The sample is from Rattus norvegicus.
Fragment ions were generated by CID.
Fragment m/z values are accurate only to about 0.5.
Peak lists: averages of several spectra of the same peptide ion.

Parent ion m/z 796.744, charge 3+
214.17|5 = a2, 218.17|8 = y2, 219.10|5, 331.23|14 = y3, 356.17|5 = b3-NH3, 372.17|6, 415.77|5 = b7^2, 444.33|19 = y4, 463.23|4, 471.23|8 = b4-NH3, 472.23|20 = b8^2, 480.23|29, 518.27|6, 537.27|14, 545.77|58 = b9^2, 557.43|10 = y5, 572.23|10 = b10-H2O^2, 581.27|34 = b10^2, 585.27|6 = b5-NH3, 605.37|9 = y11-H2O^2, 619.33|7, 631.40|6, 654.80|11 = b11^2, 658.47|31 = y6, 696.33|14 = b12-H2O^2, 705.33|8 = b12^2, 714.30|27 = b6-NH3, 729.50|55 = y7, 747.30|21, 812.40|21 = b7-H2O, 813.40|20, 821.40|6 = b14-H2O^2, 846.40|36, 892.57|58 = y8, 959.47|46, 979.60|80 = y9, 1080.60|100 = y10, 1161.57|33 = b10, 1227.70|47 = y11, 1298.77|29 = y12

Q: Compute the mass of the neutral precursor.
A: The neutral mass is 2387.210 Da, from (m/z − 1.00728) × 3.

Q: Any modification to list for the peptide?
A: Yes, as follows: oxidation on M9.

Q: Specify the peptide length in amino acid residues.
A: A total of 21 residues.

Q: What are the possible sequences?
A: QLMDNEVLM(+15.99)AFTSYATIILAK
Chance of being right: 90%
Lower-ranked matches: QLM(+15.99)DNEVLMAFTSYATIILAK 5%
Same sequence; the site is what is uncertain.

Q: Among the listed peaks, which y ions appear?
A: y2, y3, y4, y5, y6, y7, y8, y9, y10, y11 and y12.

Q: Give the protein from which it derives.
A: Microsomal glutathione S-transferase 1 (Mgst1, P08011), residues 6 to 26.